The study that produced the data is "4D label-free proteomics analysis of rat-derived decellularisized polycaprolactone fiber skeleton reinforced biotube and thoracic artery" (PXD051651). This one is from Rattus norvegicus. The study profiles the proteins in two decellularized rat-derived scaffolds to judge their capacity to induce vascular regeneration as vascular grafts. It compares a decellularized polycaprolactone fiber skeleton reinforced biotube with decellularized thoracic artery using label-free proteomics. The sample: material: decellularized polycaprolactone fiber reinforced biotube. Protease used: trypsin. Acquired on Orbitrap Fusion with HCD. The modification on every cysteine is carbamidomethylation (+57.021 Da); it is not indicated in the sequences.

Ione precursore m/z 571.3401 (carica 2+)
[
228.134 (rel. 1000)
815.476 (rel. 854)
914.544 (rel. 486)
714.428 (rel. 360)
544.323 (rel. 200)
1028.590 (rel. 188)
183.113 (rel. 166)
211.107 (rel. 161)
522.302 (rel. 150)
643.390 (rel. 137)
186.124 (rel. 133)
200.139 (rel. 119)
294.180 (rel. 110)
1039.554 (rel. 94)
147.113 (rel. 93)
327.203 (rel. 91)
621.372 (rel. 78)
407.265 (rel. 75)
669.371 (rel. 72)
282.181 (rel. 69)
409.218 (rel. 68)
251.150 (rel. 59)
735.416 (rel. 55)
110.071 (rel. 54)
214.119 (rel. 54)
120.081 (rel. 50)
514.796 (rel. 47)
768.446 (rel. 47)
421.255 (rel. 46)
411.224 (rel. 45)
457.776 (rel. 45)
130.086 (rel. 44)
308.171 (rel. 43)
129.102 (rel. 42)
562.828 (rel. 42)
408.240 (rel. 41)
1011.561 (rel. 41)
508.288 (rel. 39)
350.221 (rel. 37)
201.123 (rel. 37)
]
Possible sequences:
#1 LNVTAVHLFK (very high)
Modifications: none | Theoretical neutral mass: 1140.6655 Da | Error: +0.1 ppm | Backbone bonds with an ion: 9 of 9 | Protein match: Coagulation factor XIII A chain (F13a1, O08619) | Taxon: Rattus norvegicus | Stretches of unproven order: none
Annotated peaks: 110.071 Imm-H, 120.081 Imm-F, 129.102 y1-H2O, 130.086 y1-NH3, 147.113 y1, 183.113 internal-VT-H2O, 186.124 internal-NV-CO, 200.139 a2, 201.123 internal-VT, 211.107 b2-NH3, 214.119 internal-NV, 228.134 b2, 251.150 internal-HL, 294.180 y2, 308.171 internal-AVH, 327.203 b3, 350.221 internal-VHL, 407.265 y3, 408.240 y7^2, 409.218 internal-TAVH, 411.224 b4-NH3, 421.255 internal-AVHL, 457.776 y8^2, 514.796 y9^2, 544.323 y4, 562.828 precursor-NH3^2, 643.390 y5, 714.428 y6, 735.416 b7, 815.476 y7, 914.544 y8, 1011.561 y9-NH3, 1028.590 y9